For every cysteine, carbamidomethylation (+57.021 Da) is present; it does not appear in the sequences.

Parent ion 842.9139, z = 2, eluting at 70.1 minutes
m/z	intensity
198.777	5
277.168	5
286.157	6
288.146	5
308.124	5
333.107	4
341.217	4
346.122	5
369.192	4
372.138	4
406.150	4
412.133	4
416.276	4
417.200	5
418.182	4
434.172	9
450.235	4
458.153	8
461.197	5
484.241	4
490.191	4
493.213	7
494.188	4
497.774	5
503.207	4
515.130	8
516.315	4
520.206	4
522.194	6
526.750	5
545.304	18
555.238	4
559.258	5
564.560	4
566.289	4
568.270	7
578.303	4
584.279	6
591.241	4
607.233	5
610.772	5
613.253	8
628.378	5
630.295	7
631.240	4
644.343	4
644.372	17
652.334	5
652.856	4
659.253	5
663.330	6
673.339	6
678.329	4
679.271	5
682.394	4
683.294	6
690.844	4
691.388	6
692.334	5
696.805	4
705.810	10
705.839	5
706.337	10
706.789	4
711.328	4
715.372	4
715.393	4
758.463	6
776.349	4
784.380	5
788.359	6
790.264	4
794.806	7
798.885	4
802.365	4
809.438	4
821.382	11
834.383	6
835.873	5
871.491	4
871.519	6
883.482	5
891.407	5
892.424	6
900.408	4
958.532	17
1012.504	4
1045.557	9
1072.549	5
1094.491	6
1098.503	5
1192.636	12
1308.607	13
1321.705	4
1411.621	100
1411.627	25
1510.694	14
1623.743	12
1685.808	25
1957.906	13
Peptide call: GYSGQFSSNIVEQIR, 0.90
Modifications: none | Chemical formula: C73H113N21O25 | Calculated mass: 1683.8216 Da | Intensity explained: 15% | Backbone bonds with an ion: 8 of 14 | Order taken from the database: G1-S3, G4-Q5, N9-I10, E12-I14
Peaks accounted for:
| m/z | ion |
|---|---|
| 545.304 | y4 |
| 644.372 | y5 |
| 871.491 | y7 |
| 958.532 | y8 |
| 1045.557 | y9 |
| 1192.636 | y10 |
| 308.124 | b3 |
| 493.213 | b5 |
| 1510.694 | b14 |
| 652.334 | y11-NH3++ |

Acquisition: Organism of origin: Schizosaccharomyces pombe 927. Sample details: material: mitochondria; extract: anti-cMyc immunoprecipitate. Proteolytic enzyme: trypsin. Mass spectrometer used: timsTOF Pro.